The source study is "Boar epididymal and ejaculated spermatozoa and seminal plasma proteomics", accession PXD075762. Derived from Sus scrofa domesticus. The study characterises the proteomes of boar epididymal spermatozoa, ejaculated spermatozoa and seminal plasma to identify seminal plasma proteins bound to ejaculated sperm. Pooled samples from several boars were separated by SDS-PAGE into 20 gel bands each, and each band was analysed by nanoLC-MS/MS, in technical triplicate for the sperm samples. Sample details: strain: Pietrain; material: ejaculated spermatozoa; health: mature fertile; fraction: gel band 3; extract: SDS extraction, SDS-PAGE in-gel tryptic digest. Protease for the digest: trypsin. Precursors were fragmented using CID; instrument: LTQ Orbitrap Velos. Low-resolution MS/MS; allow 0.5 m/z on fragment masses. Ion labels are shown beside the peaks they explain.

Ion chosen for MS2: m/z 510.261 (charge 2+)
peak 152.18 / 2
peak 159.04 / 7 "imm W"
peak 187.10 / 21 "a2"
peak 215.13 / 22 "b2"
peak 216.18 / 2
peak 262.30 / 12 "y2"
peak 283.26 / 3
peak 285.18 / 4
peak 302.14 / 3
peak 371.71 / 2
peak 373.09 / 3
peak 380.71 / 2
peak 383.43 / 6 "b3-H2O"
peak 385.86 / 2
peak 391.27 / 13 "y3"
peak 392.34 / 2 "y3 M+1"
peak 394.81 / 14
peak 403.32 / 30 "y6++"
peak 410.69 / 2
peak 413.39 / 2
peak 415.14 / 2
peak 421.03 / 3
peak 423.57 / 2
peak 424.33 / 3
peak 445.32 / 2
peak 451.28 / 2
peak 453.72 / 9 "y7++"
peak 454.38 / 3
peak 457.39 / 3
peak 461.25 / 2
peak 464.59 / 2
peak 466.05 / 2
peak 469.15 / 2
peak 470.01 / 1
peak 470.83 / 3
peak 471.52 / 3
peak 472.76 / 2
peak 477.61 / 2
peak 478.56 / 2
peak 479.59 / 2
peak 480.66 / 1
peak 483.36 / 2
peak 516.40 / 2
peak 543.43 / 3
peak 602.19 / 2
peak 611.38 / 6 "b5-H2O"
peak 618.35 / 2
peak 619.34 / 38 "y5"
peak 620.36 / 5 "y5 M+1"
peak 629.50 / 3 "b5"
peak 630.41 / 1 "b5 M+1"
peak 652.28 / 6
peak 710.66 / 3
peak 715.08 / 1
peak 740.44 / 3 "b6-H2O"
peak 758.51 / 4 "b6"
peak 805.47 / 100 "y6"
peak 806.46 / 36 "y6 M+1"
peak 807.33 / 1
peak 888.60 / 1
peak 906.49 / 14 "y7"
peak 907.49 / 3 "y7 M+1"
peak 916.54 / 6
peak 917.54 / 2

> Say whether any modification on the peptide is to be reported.
No, there is none to report.

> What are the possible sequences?
ITWDLESR
Estimated confidence: confident
Lower-ranked matches: none

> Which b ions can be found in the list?
b2, b5 and b6.